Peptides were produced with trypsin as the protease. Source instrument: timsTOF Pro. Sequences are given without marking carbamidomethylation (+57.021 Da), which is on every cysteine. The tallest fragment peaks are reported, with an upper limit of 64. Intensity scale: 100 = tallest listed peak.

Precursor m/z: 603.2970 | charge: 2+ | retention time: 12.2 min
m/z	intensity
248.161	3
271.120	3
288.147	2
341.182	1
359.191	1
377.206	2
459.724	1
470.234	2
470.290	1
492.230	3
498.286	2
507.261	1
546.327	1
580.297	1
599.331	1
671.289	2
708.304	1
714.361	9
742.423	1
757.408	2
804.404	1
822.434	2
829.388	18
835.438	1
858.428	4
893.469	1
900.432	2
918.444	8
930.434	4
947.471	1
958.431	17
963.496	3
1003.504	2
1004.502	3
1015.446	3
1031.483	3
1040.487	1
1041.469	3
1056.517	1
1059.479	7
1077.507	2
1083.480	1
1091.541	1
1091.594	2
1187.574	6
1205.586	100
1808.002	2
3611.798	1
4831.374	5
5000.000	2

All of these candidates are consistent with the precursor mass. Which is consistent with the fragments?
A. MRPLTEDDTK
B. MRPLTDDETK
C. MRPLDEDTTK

Answer B: MRPLTDDETK. b and y ions that find a matching peak: 9 for A, 13 for B and 8 for C.

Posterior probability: 99%
Explained peaks: {"248.161": "y2", "271.120": "b2-NH3", "288.147": "b2", "359.191": "y3-H2O", "377.206": "y3", "459.724": "y8++", "470.290": "a4", "492.230": "y4", "498.286": "b4", "599.331": "b5", "671.289": "int(PLTDDE)", "708.304": "y6", "714.361": "b6", "829.388": "b7", "900.432": "y8-H2O", "918.444": "y8", "930.434": "a8", "958.431": "b8", "1031.483": "a9", "1041.469": "b9-H2O", "1059.479": "b9", "1205.586": "prec"}